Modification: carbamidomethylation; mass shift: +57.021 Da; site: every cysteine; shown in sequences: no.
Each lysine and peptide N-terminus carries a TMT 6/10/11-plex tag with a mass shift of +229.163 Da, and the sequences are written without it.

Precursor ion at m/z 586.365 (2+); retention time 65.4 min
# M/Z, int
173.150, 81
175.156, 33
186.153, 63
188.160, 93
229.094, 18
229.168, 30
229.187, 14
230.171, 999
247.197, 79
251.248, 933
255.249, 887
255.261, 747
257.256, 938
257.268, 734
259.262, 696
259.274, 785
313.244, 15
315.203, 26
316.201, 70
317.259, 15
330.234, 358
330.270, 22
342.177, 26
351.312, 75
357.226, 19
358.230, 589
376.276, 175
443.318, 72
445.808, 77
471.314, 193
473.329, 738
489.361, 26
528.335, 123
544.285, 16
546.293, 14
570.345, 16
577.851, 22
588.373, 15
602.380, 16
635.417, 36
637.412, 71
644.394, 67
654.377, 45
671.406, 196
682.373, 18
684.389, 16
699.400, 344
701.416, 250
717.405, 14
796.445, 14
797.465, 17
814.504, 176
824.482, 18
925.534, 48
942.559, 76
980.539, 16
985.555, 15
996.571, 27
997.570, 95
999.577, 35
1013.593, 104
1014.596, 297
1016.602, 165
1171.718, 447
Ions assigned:
m/z 376.276: y1
m/z 473.329: y2
m/z 644.394: y4
m/z 701.416: y5
m/z 814.504: y6
m/z 358.230: b1
m/z 471.314: b2
m/z 528.335: b3
m/z 699.400: b5
m/z 570.345: y3-NH3
m/z 684.389: y5-NH3
m/z 797.465: y6-NH3
m/z 682.373: b5-NH3
m/z 330.234: a1
m/z 443.318: a2
m/z 671.406: a5
m/z 577.851: precursor-NH3^2+
m/z 1171.718: precursor
m/z 229.094: internal GGN
m/z 342.177: internal LGGN
m/z 230.171: whole tag
Proposed peptides: {"QLGGNPK": 0.99}
Mods: only the fixed ones | Elemental formula: C46[13C]8H92N12[15N]2O14 | Calculated monoisotopic mass: 1170.7127 Da | Explained intensity: 39% | Protein: Dyp-type peroxidase C-terminal domain-containing protein (MGAL_10B038734, A0A8B6GYJ9) | Location: 149-155 | Species: Mytilus galloprovincialis | Measured neutral mass: 1170.715 Da | Order not shown by the fragments: G4-N5

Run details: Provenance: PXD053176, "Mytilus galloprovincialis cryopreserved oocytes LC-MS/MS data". Biological source: Mytilus galloprovincialis. Sample conditions: material: oocytes; multiplexed conditions: seawater control, DMSO 1.5 M, ethylene glycol 1.5 M, each cryoprotectant with flash freezing or monitored slow freezing; fraction: 6. Cleaved with trypsin. Instrument | LTQ Orbitrap Elite.